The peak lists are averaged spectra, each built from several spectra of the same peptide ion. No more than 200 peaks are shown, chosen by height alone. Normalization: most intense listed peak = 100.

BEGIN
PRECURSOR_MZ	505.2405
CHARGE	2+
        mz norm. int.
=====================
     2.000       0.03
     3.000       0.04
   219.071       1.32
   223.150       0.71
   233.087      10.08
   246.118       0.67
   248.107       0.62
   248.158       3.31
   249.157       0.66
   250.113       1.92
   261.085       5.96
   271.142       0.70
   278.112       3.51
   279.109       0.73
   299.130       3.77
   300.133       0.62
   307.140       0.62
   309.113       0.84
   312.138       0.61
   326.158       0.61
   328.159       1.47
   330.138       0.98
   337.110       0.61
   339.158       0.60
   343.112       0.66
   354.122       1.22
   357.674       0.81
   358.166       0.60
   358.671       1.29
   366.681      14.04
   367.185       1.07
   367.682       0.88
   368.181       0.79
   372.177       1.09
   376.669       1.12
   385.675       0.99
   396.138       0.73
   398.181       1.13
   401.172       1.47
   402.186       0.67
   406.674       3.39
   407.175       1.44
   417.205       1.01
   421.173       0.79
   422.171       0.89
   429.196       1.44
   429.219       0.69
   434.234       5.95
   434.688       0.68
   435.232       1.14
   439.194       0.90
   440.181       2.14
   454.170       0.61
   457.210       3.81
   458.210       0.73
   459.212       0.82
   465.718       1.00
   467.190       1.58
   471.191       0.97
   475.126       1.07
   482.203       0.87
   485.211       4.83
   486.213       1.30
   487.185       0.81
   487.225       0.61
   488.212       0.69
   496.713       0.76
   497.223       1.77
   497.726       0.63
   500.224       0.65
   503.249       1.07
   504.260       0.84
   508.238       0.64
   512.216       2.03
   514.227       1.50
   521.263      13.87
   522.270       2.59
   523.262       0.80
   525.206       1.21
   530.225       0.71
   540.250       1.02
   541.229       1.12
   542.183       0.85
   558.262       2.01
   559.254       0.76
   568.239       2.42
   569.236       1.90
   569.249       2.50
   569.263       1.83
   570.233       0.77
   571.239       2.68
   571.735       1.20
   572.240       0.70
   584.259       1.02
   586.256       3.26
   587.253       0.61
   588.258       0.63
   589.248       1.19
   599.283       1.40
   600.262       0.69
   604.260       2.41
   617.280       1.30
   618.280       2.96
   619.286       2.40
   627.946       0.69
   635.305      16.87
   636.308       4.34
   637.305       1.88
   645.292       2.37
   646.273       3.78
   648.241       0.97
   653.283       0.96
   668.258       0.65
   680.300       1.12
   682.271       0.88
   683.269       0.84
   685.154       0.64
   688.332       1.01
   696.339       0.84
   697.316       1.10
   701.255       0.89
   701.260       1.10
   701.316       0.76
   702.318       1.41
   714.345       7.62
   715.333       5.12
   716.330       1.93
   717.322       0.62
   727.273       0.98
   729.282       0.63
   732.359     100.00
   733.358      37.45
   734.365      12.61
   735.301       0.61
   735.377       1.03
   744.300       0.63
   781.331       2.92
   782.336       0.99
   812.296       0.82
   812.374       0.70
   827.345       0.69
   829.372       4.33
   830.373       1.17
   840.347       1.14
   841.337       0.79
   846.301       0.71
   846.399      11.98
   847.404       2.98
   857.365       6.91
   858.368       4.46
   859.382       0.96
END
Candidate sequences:
1. YNPNSWTK: 99%
Calculated monoisotopic mass: 1008.4665 Da
Share of listed intensity explained: 68%
Marked peaks: y2 248.158, y2 iso1 249.157, a2 250.113, b2-NH3 261.085, b2 278.112, internal PNS 299.130, internal PNS iso1 300.133, y6-H2O^2 357.674, y6-NH3^2 358.166, y6^2 366.681, y6^2 iso1 367.185, y6^2 iso2 367.682, y6^2 iso3 368.181, y3-NH3 417.205, y3 434.234, y3 iso1 435.232, b4-H2O 471.191, internal PNSW 485.211, internal PNSW iso1 486.213, parent-NH3^2 496.713, y4-H2O 503.249, y4 521.263, y4 iso1 522.270, internal PNSWT 586.256, internal PNSWT iso1 587.253, y5-NH3 618.280, y5-NH3 iso1 619.286, y5 635.305, y5 iso1 636.308, y5 iso2 637.305, y6-H2O 714.345, y6-NH3 715.333, y6-NH3 iso1 716.330, y6-NH3 iso2 717.322, y6 732.359, y6 iso1 733.358, y6 iso2 734.365, y6 iso3 735.377, b6-H2O 744.300, y7-NH3 829.372, y7-NH3 iso1 830.373, y7 846.399, y7 iso1 847.404

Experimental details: The sample was prepared from Zea mays. Precursors were fragmented using CID.